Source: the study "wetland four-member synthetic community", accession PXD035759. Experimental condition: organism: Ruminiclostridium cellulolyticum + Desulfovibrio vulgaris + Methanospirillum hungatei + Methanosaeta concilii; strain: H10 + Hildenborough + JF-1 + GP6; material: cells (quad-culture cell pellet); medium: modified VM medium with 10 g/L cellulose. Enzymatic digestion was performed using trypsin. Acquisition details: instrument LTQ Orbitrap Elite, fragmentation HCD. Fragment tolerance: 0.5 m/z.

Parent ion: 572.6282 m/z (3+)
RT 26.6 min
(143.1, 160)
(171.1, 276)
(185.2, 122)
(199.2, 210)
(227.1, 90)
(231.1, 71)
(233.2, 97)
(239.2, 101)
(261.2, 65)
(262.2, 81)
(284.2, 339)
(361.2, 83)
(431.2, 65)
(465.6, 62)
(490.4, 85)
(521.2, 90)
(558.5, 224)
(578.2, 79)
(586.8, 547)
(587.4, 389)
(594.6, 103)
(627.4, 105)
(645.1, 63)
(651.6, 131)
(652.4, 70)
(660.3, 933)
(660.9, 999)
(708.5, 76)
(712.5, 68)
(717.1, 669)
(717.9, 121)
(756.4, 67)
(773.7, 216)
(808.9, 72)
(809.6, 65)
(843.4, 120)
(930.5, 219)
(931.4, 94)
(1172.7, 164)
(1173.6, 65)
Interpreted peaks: y2 +SR at 262.2, y3 +V at 361.2, y4 +E at 490.4, y5 +H at 627.4, y6 +E at 756.4, y7 +S at 843.4, y8 +S at 930.5, y8(2+) at 465.6, y10(2+) +GQ at 558.5, y11 +G at 1172.7, y11(2+) at 586.8, y12(2+) +F at 660.3, y13(2+) +I at 717.1, y14(2+) +I at 773.7, y15(2+) +A at 808.9, b2 +VA at 171.1, b3 +I at 284.2, b4(2+) +I at 199.2, y12-H2O(2+) at 651.6, a2 at 143.1, y8 13C at 931.4, y11 13C at 1173.6
Matches:
* VAIIFGGQSSEHEVSR (confidence 99%)
Elemental formula: C74H118N22O25
Theoretical neutral mass: 1714.8638 Da
Mass error: -0.6 ppm
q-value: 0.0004
From protein: D-alanine--D-alanine ligase (ddl, B8I590)
Protein positions: 6-21
Organism: Ruminiclostridium cellulolyticum
Precursor neutral mass: 1714.863 Da